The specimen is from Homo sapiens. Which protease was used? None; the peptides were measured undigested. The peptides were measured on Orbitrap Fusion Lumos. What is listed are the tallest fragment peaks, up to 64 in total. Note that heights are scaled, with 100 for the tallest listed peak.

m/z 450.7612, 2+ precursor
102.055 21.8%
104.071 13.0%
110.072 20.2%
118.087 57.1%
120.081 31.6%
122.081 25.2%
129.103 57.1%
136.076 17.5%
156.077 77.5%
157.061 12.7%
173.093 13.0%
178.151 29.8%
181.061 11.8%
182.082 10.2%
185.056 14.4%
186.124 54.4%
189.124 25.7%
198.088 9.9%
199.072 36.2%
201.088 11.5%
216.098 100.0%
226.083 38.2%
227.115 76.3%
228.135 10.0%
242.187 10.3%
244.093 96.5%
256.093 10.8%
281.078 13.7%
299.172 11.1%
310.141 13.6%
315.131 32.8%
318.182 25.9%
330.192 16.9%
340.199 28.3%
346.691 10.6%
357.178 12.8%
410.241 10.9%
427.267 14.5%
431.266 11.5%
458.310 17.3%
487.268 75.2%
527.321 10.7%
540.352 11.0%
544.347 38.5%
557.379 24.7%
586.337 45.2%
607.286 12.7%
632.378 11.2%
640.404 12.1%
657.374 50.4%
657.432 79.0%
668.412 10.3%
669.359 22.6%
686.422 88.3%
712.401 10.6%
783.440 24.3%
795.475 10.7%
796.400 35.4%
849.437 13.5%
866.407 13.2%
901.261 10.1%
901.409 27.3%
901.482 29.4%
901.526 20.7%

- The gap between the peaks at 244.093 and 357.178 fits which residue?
  A difference of 113.085 is observed; it matches leucine or isoleucine (L/I), residue mass 113.084.

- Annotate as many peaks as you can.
  102.06 imm. E | 118.09 y1 | 189.12 y2 | 216.10 a2 | 226.08 b2-H2O | 244.09 b2 | 299.17 INA internal | 357.18 b3 | 427.27 KINA internal | 527.32 y5-NH3 | 544.35 y5 | 640.40 y6-NH3 | 657.43 y6 | 712.40 b6 | 783.44 b7

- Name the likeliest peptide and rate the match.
  1. NELKINAV - almost certain, 98%
Looks chimeric with: NEAVFIAH [z=2] - 156.08 y1 | 227.12 y2 | 315.13 b3 | 340.20 y3 | 487.27 y4 | 586.34 y5 | 657.37 y6